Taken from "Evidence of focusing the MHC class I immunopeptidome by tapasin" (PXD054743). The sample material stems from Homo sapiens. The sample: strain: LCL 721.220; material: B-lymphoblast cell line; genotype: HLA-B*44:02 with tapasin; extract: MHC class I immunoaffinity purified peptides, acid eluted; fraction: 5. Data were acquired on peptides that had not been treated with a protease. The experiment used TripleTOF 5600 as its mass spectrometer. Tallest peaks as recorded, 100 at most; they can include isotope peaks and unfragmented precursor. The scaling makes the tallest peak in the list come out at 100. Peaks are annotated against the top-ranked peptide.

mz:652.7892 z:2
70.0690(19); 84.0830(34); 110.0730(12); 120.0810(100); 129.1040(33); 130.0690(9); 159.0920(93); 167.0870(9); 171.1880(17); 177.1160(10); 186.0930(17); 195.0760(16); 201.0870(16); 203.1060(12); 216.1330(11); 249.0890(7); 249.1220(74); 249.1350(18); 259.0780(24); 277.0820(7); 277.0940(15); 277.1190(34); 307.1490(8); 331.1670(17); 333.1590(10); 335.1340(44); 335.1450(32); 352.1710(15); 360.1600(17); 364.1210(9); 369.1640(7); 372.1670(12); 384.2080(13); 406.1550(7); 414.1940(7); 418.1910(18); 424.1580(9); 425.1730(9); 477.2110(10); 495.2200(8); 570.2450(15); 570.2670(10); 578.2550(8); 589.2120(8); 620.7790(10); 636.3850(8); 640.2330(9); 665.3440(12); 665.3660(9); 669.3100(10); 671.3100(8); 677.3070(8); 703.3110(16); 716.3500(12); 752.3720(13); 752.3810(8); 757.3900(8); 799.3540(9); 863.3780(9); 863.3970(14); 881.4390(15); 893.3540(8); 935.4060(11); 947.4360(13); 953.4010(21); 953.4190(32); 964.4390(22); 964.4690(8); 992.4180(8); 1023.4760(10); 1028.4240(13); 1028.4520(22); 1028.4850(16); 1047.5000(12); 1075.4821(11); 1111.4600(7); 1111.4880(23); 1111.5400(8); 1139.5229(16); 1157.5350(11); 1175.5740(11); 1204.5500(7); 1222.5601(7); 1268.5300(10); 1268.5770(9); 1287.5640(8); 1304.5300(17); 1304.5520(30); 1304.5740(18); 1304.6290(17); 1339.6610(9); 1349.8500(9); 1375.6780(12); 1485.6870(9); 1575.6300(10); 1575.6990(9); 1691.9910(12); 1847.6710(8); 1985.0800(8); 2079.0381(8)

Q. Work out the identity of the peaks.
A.
m/z 120.0810: Imm-F
m/z 159.0920: Imm-W
m/z 249.1220: a2
m/z 277.1190: b2
m/z 352.1710: y2
m/z 364.1210: int. M[Oxidation]ES
m/z 372.1670: int. GQW
m/z 424.1580: b3
m/z 477.2110: b8^2
m/z 570.2450: b9^2
m/z 640.2330: b5
m/z 665.3440: y5
m/z 752.3720: y6
m/z 863.3970: y7-H2O
m/z 935.4060: b8-H2O
m/z 953.4010: b8
m/z 1028.4520: y8
m/z 1075.4821: b9-CH4SO
m/z 1304.5740: p

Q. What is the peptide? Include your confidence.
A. FEM[Oxidation]ESKGQWF
Conf.: secure, 99%

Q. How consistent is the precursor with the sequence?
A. Expected m/z 652.7844; deviation +7.3 ppm.

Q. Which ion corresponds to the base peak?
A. The ion Imm-F gives the peak at m/z 120.0810; it corresponds to the immonium ion of phenylalanine.

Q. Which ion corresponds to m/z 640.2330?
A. The ion at m/z 640.2330 is b5, corresponding to the first 5 residues (FEMES), charge 1+.

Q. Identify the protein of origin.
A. Ubiquitin carboxyl-terminal hydrolase 16 (USP16, Q9Y5T5), residues 785 to 794.